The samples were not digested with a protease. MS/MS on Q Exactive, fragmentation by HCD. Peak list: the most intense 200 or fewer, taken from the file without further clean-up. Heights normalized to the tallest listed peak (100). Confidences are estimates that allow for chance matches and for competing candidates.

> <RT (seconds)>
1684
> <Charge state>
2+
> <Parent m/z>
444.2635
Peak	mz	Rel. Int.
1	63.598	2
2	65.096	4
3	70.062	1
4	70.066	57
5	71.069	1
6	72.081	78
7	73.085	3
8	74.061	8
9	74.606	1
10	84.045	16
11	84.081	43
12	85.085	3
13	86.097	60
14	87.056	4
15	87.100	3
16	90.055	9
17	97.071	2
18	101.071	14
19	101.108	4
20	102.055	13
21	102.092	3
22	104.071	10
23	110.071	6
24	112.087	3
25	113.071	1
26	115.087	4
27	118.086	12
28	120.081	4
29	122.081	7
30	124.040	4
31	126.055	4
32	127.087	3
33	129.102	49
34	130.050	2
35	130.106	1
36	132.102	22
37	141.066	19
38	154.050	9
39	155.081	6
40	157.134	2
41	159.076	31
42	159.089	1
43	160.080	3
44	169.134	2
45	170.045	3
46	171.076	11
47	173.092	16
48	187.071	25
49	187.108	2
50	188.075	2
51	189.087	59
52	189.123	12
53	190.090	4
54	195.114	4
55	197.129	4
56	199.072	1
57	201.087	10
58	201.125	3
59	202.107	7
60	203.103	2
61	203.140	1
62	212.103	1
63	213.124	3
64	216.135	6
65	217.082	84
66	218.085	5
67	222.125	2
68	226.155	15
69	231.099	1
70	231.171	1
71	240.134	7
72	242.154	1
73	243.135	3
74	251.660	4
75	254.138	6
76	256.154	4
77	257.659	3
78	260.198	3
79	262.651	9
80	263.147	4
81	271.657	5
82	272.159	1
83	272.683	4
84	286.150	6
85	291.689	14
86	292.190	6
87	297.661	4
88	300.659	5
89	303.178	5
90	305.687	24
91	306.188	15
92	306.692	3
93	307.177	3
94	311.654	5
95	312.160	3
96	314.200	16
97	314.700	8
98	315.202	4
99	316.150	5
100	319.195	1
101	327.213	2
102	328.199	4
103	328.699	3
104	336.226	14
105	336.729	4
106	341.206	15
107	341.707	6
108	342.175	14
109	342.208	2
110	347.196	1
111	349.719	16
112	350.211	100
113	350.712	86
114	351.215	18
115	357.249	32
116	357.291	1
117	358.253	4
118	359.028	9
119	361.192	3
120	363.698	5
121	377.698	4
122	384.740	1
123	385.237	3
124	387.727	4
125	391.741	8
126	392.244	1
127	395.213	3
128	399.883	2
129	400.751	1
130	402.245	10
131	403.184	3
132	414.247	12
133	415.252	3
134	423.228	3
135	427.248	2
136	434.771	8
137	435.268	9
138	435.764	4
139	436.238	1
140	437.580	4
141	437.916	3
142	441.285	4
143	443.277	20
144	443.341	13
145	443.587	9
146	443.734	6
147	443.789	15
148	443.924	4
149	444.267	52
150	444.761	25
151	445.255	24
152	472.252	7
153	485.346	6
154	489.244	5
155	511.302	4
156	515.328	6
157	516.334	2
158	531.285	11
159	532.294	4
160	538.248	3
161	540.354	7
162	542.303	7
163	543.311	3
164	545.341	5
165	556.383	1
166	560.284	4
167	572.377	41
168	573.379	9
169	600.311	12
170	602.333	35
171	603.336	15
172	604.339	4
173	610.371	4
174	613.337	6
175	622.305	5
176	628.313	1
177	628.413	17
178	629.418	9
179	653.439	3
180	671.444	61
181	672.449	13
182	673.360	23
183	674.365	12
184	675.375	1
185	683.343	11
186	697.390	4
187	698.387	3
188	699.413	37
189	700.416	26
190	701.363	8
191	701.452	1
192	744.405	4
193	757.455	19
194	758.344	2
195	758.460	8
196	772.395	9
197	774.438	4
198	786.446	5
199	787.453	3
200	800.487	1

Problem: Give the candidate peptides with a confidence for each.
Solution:
1. SEVSKPKL (0.98)

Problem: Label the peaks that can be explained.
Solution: 70.066 immonium P, 71.069 immonium P isotope, 72.081 immonium V, 73.085 immonium V isotope, 84.045 immonium E-H2O, 84.081 immonium K-NH3, 85.085 immonium K-NH3 isotope, 86.097 immonium L/I, 87.100 immonium L/I isotope, 101.108 immonium K, 102.055 immonium E, 132.102 y1, 189.087 a2, 190.090 a2 isotope, 199.072 b2-H2O, 217.082 b2, 218.085 b2 isotope, 260.198 y2, 315.202 internal VSK, 316.150 b3, 336.226 y6^2+, 336.729 y6^2+ isotope, 357.249 y3, 358.253 y3 isotope, 391.741 y7-H2O^2+, 392.244 y7-H2O^2+ isotope, 400.751 y7^2+, 403.184 b4, 441.285 internal SKPK, 444.267 precursor^2+, 485.346 y4, 572.377 y5, 573.379 y5 isotope, 653.439 y6-H2O, 671.444 y6, 672.449 y6 isotope, 800.487 y7

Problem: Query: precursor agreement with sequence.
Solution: With a calculated m/z of 444.2635, the error comes to +0.1 ppm.

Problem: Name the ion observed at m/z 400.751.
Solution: The peak at m/z 400.751 comes from y7^2+, that is, the last 7 residues (EVSKPKL), charge 2+.

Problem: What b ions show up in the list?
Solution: b2, b3 and b4.

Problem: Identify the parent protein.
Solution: Regulation of nuclear pre-mRNA domain-containing protein 2 (RPRD2, Q5VT52), residues 652 to 659.